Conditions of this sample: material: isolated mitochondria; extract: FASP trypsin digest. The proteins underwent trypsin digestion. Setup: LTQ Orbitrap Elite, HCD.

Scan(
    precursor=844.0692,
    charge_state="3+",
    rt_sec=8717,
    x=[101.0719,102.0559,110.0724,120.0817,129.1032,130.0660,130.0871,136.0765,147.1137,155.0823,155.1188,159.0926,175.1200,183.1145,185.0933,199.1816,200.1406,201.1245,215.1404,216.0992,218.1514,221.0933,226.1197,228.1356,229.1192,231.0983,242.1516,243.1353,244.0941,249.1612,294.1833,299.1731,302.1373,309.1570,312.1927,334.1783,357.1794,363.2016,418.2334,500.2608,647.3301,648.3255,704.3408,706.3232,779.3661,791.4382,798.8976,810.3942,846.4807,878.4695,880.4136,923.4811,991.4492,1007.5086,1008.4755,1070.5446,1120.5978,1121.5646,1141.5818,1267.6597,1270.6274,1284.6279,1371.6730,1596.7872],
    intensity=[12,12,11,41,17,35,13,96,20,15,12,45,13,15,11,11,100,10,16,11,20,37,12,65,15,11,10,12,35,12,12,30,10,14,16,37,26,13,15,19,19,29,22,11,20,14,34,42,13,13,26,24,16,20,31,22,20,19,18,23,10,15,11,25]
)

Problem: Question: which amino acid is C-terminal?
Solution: K, that is, lysine.

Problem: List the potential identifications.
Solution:
- NIAAGNYPSWTAYIQTMTEAEAK | secure

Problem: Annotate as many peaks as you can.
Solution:
immonium Q: 101.0719
immonium E: 102.0559
y1-H2O: 129.1032
y1-NH3: 130.0871
immonium Y: 136.0765
y1: 147.1137
immonium W: 159.0926
internal PS: 185.0933
a2: 200.1406
y2-NH3: 201.1245
y2: 218.1514
b2: 228.1356
internal TE: 231.0983
internal IQ: 242.1516
b3: 299.1731
internal TEA: 302.1373
y4: 418.2334
y6: 648.3255
b7: 704.3408
internal PSWTAY: 706.3232
y7: 779.3661
y8: 880.4136
y9-NH3: 991.4492
y9: 1008.4755
y10: 1121.5646
y11: 1284.6279
Probably co-isolated: YGLINEIEPGATEAFIYFHSTR [z=3] - y1 175.1200, b2 221.0933, b3 334.1783, y3 363.2016, y4 500.2608, y5 647.3301, y6 810.3942, y7 923.4811, y8 1070.5446, y9 1141.5818, y10 1270.6274, y11 1371.6730, y14 1596.7872